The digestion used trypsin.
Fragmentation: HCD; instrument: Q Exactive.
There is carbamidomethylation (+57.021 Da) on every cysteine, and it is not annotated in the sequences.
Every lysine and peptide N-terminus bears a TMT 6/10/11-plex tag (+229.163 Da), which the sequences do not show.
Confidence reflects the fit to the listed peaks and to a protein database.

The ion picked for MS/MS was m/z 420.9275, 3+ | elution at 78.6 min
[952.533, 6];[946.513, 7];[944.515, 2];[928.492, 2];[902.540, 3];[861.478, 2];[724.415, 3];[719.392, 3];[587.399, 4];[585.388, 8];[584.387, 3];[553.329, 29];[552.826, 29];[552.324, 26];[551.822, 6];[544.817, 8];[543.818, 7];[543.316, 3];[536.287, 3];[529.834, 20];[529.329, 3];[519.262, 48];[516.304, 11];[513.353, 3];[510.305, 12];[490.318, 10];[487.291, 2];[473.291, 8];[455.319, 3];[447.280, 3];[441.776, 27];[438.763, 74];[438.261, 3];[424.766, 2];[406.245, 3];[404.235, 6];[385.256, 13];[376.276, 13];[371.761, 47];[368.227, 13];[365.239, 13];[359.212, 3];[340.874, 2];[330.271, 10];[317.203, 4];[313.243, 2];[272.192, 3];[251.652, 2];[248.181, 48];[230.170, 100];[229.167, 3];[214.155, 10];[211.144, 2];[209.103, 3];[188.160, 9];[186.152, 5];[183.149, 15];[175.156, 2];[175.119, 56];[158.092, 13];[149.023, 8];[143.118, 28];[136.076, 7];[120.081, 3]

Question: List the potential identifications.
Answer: SSDKPIR, 98%

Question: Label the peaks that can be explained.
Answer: cleaved tag (230.17), b4++ (438.76), y1 (175.12), b3 (519.26), y4++ (371.76), y1-NH3 (158.09), y3-NH3 (368.23), y3 (385.26), b2 (404.24), b1 (317.20), b5++ (487.29)

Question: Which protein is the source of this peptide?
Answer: Endophilin-A2 (SH3GL1, Q99961), residues 291 to 297.

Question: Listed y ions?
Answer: y1, y3 and y4.

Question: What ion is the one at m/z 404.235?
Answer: The peak at m/z 404.235 is assigned to b2, which represents the first 2 residues (SS), charge 1+.

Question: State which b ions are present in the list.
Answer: b1, b2, b3, b4 and b5.